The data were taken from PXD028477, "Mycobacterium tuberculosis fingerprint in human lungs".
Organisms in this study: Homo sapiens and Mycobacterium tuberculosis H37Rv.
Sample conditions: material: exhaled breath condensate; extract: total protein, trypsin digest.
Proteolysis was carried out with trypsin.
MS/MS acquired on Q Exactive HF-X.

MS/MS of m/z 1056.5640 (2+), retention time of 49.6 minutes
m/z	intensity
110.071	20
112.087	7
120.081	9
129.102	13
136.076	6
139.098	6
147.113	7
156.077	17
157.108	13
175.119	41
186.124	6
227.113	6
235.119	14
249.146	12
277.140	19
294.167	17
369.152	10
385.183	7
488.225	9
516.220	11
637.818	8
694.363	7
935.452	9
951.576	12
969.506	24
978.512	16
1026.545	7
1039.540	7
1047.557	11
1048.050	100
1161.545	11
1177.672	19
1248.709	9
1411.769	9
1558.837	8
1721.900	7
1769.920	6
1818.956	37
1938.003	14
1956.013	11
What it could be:
* RHPYFYAPELLFFAK(+57.02)R: 70%
* another sequence or form: 30%
Measured neutral mass: 2111.113 Da
Ion assignments:
  1048.050 precursor-NH3^2
  175.119 y1
  1818.956 y14
  969.506 b15^2
  110.071 imm H
  277.140 b2-NH3
  1177.672 y9
  294.167 b2
  978.512 y15^2
  1938.003 b15
  235.119 int(HP)
  157.108 y1-H2O
  951.576 y7
  1956.013 y15
  1161.545 b9
  1047.557 precursor-H2O^2
  120.081 imm F
  935.452 b7
  1411.769 y11
  1248.709 y10
  637.818 b10^2
  1558.837 y12
  1721.900 y13
  694.363 b11^2
  112.087 imm R-NH3
  136.076 imm Y